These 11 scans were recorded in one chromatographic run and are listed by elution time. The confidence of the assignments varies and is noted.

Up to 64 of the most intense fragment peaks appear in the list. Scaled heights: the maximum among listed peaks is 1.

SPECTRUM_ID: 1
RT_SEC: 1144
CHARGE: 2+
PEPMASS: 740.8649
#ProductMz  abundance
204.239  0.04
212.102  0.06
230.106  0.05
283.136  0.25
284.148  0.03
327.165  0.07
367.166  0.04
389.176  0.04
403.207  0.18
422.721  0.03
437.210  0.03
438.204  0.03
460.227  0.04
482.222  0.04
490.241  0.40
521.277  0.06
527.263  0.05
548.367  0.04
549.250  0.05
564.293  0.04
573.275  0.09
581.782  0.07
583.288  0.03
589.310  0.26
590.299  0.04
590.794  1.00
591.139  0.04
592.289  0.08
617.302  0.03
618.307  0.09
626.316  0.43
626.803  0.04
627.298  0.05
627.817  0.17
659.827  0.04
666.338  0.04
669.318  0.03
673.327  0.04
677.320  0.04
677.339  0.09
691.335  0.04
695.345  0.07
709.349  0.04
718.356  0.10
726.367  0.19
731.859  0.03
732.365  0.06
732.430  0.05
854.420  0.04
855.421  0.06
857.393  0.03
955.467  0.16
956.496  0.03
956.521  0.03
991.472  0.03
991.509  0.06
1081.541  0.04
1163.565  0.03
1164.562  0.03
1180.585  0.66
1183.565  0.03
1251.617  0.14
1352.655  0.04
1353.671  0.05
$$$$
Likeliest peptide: (+57.02)-ATAPQTQHVSPMR
Confidence: highly likely
Could also be: none
Elemental formula: C61H101N21O20S; Order taken from the database: P4-Q5, P11-R13
Peaks accounted for:
212.102  b2-H2O
283.136  b3-H2O
327.165  PQT internal
403.207  y3
438.204  b8-NH3++
490.241  y4
581.782  y10-H2O++
589.310  y5
590.794  y10++
617.302  y11-H2O++
626.316  y11++
627.298  b6
709.349  y6-NH3
726.367  y6
731.859  parent-H2O++
732.365  parent-NH3++
854.420  y7
955.467  y8
991.509  b9
1163.565  y10-NH3
1164.562  y10-NH3 13C
1180.585  y10
1251.617  y11
1352.655  y12

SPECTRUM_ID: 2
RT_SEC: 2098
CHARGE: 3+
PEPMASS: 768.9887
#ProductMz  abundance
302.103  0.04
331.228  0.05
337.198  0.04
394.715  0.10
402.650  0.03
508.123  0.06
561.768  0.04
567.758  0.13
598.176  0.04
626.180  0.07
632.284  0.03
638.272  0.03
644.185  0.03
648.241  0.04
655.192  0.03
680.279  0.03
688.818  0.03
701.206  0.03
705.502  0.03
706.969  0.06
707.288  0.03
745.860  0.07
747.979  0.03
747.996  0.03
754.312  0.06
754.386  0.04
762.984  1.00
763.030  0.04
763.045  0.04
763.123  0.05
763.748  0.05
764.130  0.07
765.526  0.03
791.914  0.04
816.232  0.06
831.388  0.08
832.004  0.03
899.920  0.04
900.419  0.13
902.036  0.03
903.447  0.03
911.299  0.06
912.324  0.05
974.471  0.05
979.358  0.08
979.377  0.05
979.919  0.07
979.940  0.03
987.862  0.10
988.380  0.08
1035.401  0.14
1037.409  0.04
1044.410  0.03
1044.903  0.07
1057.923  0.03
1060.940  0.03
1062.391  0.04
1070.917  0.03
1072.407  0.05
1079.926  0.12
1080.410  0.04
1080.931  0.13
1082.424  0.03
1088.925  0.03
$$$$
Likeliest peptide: (+57.02)-EC(+57.02)C(+57.02)HGDLLEC(+57.02)ADDRADLAK
Confidence: highly likely
Could also be: none
Elemental formula: C90H145N29O36S3; Order taken from the database: R14-D16
Peaks accounted for:
331.228  y3
337.198  y6++
394.715  y7++
567.758  y10++
626.180  b4-H2O
632.284  y11++
644.185  b4
688.818  y12++
701.206  b5
706.969  y18+++
762.984  parent-H2O+++
816.232  b6
831.388  y15++
899.920  y16++
903.447  y8
911.299  b7-H2O
974.471  y9
979.358  b16-NH3++
979.940  y17++
987.862  b16++
1035.401  b17-H2O++
1044.410  b17++
1044.903  b17++ 13C
1070.917  b18-H2O++
1079.926  b18++

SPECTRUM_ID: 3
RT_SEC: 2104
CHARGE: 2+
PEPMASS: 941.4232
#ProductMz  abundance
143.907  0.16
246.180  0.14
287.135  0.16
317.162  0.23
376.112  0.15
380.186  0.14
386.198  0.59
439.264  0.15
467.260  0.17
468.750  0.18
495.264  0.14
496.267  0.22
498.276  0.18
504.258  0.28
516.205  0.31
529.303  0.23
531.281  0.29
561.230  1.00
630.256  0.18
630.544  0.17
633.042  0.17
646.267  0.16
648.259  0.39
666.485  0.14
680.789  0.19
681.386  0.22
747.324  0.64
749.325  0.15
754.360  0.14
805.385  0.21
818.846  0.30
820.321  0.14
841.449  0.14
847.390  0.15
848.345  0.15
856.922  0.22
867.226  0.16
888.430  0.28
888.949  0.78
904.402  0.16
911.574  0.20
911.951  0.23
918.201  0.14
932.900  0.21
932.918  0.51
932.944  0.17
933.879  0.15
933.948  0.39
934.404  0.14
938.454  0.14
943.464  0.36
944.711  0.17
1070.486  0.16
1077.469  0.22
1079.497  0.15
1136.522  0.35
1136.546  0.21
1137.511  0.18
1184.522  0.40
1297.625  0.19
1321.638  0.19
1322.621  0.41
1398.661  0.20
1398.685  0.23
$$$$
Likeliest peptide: (+57.02)-KMEDSVGC(+57.02)LETAEEVK
Confidence: less likely
Could also be: KM(+57.02)EDSVGC(+57.02)LETAEEVK, less likely
Peaks accounted for (top candidate):
246.180  y2
317.162  b2
376.112  MED internal
504.258  y4
561.230  b4
630.256  b5-H2O
648.259  b5
680.789  b12-H2O++
747.324  b6
805.385  y7
818.846  b14++
932.918  parent-NH3++
1077.469  b9
1321.638  y12

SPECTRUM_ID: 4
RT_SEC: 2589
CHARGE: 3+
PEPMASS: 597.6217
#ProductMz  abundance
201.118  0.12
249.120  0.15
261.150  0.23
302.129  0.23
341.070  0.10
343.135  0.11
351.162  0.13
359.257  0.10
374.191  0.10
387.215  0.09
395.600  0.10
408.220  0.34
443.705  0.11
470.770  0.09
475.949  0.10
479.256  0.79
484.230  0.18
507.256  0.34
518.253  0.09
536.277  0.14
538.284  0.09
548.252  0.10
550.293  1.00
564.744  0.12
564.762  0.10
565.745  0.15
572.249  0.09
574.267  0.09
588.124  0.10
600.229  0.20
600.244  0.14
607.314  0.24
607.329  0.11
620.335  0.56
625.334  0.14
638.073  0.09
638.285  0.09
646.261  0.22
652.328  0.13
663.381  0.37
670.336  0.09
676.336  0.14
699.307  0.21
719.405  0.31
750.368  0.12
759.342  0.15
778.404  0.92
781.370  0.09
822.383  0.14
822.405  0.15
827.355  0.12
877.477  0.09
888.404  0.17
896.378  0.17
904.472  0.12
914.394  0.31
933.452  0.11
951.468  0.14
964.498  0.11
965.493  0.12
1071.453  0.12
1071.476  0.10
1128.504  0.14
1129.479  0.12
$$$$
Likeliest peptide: FEEH(+57.02)VQSVDIAAFNK
Confidence: about even
Could also be: (+57.02)-FEEHVQSVDIAAFNK, less likely; FE(+57.02)EHVQSVDIAAFNK, less likely; FEE(+57.02)HVQSVDIAAFNK, less likely
Peaks accounted for (top candidate):
249.120  a2
261.150  y2
408.220  y3
479.256  y4
538.284  y10-NH3++
550.293  y5
564.744  b9++
600.244  b4
663.381  y6
699.307  b5
778.404  y7
822.405  y14++
827.355  b6
877.477  y8
896.378  b7-H2O
914.394  b7
964.498  y9
965.493  y9 13C
1128.504  b9

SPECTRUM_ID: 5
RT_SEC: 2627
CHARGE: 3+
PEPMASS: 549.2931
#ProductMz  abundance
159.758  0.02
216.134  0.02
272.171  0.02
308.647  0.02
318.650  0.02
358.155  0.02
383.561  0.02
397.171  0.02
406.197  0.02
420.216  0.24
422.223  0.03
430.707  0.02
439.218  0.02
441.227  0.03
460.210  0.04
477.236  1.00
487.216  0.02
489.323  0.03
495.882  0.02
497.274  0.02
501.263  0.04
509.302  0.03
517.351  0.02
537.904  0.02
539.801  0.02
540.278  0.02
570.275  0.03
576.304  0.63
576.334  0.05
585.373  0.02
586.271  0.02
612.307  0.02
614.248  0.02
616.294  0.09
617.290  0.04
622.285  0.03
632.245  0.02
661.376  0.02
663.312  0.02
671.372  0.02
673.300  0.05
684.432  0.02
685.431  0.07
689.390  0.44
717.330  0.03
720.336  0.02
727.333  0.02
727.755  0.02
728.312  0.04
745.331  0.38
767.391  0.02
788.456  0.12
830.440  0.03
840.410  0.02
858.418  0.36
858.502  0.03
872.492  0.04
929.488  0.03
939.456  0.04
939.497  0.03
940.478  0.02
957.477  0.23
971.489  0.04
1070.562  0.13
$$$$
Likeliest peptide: KSD(+57.02)IDEIVLVGGSTR
Confidence: about even
Could also be: (+57.02)-KSDIDEIVLVGGSTR, less likely; K(+57.02)SDIDEIVLVGGSTR, less likely
Peaks accounted for (top candidate):
216.134  b2
308.647  b5++
358.155  IDE internal
420.216  y4
460.210  y5-NH3
477.236  y5
501.263  b4
576.304  y6
616.294  b5
671.372  y7-H2O
689.390  y7
727.333  b6-H2O
728.312  b6-NH3
745.331  b6
788.456  y8
840.410  b7-H2O
858.418  b7
929.488  a8
939.456  b8-H2O
957.477  b8
1070.562  b9

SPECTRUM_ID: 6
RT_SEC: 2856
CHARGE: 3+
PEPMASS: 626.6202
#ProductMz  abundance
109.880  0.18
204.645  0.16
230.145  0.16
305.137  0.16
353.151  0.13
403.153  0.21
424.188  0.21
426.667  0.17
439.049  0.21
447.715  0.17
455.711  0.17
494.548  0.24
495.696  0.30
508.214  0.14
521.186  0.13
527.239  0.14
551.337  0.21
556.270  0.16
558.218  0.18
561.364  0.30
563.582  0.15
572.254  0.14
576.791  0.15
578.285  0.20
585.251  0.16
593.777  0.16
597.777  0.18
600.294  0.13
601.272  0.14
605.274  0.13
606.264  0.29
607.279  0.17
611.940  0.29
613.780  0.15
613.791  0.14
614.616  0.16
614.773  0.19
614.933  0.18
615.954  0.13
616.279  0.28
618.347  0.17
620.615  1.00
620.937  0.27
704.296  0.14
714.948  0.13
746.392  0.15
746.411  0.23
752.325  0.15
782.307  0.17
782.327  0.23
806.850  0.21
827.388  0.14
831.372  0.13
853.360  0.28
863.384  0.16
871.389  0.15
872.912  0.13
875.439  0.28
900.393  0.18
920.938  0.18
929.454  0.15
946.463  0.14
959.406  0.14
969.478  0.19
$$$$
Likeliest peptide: no confident match

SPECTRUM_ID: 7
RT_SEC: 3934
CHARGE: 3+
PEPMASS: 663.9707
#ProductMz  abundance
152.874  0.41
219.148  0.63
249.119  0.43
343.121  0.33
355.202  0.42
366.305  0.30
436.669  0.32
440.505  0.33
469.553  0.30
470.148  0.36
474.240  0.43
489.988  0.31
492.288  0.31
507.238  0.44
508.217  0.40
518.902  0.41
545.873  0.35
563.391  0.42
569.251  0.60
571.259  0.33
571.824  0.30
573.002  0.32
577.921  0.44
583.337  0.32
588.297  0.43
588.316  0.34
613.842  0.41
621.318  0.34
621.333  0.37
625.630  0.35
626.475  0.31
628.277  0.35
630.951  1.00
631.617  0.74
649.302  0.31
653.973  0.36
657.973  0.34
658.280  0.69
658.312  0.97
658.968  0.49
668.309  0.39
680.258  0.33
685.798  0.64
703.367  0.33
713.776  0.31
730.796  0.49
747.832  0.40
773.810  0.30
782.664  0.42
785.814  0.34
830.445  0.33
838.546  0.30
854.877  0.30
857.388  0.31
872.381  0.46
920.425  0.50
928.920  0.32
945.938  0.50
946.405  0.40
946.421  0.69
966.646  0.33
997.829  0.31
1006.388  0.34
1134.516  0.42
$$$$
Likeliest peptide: VFEVSLADLQNDEVAFR with a calcium ion in place of two protons (+37.947 Da); the site is not settled
Confidence: less likely
Could also be: AEETGGGKEKGSGGSGGGSQPR, less likely
Peaks accounted for (top candidate):
219.148  a2
492.288  y4
621.333  y5
630.951  y16+++
657.973  parent-H2O+++
658.280  y11++
658.312  parent-NH3+++
872.381  y15++
945.938  y16++

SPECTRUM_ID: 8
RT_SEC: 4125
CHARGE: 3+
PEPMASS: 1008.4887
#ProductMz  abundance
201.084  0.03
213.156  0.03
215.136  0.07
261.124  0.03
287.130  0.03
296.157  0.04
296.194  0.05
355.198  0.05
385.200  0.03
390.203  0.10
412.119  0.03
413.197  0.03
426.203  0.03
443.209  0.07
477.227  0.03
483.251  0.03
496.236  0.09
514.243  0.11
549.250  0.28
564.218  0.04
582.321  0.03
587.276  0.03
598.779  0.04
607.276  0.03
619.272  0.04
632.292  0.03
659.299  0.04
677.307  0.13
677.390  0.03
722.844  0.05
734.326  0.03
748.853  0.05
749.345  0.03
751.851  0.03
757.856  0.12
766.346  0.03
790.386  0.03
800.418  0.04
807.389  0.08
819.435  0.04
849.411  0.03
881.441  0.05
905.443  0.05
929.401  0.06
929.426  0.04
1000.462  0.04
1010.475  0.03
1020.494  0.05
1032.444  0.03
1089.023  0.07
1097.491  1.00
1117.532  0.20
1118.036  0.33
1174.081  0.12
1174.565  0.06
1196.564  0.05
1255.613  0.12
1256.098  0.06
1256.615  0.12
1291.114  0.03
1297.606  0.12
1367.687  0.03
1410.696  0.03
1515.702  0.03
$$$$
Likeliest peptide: unassigned

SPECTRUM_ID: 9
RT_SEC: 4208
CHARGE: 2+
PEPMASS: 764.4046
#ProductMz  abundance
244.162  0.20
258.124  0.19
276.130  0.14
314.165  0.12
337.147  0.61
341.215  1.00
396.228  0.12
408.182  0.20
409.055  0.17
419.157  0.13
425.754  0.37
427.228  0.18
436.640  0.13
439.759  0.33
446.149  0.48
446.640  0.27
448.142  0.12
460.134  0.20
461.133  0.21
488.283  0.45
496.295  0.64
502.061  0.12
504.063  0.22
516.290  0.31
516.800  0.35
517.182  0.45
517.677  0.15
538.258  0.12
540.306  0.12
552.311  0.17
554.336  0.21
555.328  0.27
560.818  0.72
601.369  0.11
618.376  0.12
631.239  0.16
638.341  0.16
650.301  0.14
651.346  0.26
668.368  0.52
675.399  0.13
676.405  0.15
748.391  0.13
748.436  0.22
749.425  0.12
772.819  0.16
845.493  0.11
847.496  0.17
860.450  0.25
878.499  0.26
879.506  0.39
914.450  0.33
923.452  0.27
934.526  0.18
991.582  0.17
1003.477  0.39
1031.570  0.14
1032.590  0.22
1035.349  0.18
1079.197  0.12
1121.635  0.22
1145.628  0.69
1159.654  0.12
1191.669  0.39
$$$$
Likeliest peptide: QLLQANPILEAFGN
Confidence: more likely than not
Could also be: none
Peaks accounted for:
337.147  y3
408.182  y4
554.336  b5
650.301  y6
651.346  b6-NH3
668.368  b6
748.391  b7-NH3
860.450  y8
878.499  b8
991.582  b9
1191.669  b11

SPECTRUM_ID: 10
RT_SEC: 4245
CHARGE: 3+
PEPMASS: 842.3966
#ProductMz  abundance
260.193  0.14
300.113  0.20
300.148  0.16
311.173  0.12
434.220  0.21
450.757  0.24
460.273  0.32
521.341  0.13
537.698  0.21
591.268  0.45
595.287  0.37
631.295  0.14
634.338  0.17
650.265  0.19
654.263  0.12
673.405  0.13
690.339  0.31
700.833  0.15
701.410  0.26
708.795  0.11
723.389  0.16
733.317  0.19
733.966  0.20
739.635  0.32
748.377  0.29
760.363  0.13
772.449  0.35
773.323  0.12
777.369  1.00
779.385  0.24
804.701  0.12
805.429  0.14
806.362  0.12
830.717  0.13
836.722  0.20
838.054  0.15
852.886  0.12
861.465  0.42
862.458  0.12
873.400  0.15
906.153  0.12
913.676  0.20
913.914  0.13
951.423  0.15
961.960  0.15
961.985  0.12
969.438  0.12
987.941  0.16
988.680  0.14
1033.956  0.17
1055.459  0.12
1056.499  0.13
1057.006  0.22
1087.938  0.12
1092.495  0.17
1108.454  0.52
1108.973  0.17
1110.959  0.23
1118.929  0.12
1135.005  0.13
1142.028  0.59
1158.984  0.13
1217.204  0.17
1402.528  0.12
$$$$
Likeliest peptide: LEGDSTDLSDQIAELQAQIAELK and a calcium ion in place of two protons (+37.947 Da), position not fixed by the fragments
Confidence: about even
Could also be: none
Peaks accounted for:
260.193  y2
300.148  b3
450.757  y8++
460.273  y4
701.410  y6
772.449  y7
804.701  y22+++
836.722  parent-NH3+++
961.960  y17++
1142.028  y21++

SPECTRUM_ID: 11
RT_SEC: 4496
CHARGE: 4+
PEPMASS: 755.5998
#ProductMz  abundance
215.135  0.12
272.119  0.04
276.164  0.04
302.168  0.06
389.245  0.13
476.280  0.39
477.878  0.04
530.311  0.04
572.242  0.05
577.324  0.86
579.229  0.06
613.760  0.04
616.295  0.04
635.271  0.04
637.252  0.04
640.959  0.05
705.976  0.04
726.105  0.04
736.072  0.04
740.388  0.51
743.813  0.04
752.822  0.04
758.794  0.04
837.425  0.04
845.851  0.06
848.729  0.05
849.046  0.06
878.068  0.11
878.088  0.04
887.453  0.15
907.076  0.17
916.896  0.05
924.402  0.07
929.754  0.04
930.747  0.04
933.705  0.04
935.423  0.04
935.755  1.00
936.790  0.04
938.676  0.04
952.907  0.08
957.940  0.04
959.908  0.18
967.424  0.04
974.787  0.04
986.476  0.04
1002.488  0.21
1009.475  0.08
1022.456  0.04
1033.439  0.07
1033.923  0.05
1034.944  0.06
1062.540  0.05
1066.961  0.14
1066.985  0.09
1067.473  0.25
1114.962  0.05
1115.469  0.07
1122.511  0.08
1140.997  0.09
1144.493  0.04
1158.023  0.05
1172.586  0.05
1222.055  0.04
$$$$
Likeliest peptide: TLSSSTQASLEIDSLFEGIDFYTSITR and a calcium ion in place of two protons (+37.947 Da), position not fixed by the fragments
Confidence: highly likely
Could also be: none
Peaks accounted for:
215.135  b2
276.164  y2
302.168  b3
389.245  y3
476.280  y4
577.324  y5
740.388  y6
887.453  y7
957.940  y16++
1002.488  y8
1022.456  y17++
1122.511  y19++
1158.023  y20++
1172.586  y10
1222.055  y21++

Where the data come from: Source organism: Homo sapiens. Experimental condition: strain: FreeStyle 293-F; material: cells; treatment: GIP (1-42); dose: 1 µM; time: 10 min. The enzyme used for digestion was trypsin.